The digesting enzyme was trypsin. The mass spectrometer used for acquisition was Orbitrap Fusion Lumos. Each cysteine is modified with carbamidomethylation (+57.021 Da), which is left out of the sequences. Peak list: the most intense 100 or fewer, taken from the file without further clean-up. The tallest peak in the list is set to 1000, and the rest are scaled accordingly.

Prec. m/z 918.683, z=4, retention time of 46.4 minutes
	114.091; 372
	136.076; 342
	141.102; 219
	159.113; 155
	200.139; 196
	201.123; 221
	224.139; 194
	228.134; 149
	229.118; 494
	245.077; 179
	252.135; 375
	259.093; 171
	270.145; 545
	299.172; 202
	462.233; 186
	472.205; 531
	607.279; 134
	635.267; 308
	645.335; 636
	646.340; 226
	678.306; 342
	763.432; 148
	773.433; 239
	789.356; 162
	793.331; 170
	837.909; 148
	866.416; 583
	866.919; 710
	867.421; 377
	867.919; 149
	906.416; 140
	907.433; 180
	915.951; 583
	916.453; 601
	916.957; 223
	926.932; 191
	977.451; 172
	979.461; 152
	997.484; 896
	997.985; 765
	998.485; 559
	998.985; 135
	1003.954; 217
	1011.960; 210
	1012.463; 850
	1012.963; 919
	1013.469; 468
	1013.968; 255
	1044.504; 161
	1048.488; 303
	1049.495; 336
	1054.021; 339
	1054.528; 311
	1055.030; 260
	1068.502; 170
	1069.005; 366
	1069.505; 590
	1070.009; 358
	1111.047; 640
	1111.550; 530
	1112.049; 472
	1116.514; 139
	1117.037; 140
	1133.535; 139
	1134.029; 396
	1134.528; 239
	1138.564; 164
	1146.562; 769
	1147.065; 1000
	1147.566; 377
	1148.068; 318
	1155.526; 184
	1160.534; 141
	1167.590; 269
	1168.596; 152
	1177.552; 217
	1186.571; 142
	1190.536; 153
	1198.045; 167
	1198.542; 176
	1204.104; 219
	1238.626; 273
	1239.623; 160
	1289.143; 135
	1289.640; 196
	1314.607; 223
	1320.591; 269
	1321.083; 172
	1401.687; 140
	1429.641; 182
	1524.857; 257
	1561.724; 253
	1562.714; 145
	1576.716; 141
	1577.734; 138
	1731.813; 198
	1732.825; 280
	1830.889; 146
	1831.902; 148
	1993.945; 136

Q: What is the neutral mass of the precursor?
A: (m/z − 1.00728) × 4 = 3670.703 Da.

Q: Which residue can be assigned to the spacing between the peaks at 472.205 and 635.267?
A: Delta = 163.062; match: tyrosine (Y) (residue mass 163.063).

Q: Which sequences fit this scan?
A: (fo)-IQSDYSSTDAGNLANLYVGLCYAHQEKPNWTK
Est. probability: 85%
Other candidates: other 15%

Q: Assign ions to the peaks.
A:
* 645.335 = y5
* 773.433 = y6
* 1167.590 = y9
* 1238.626 = y10
* 1401.687 = y11
* 1561.724 = y12
* 837.909 = y13²⁺
* 1731.813 = y14
* 866.416 = y14²⁺
* 1830.889 = y15
* 915.951 = y15²⁺
* 1993.945 = y16
* 997.484 = y16²⁺
* 1054.021 = y17²⁺
* 1111.047 = y18²⁺
* 1146.562 = y19²⁺
* 1177.552 = y31³⁺
* 270.145 = b2
* 472.205 = b4
* 635.267 = b5
* 907.433 = y15-NH3²⁺
* 252.135 = b2-H2O
* 114.091 = a1
* 200.139 = internal-NL-CO
* 228.134 = internal-NL
* 299.172 = internal-NLA
* 462.233 = internal-ANLY
* 136.076 = Y immonium
* 646.340 = y5+i
* 866.919 = y14²⁺+i
* 867.421 = y14²⁺+2i
* 867.919 = y14²⁺+3i
* 916.453 = y15²⁺+i
* 916.957 = y15²⁺+2i
* 997.985 = y16²⁺+i
* 998.485 = y16²⁺+2i
* 998.985 = y16²⁺+3i
* 1054.528 = y17²⁺+i
* 1055.030 = y17²⁺+2i
* 1111.550 = y18²⁺+i
* 1112.049 = y18²⁺+2i
* 1147.065 = y19²⁺+i
* 1147.566 = y19²⁺+2i
* 1148.068 = y19²⁺+3i
* 1168.596 = y9+i
* 1239.623 = y10+i
* 1732.825 = y14+i
* 1831.902 = y15+i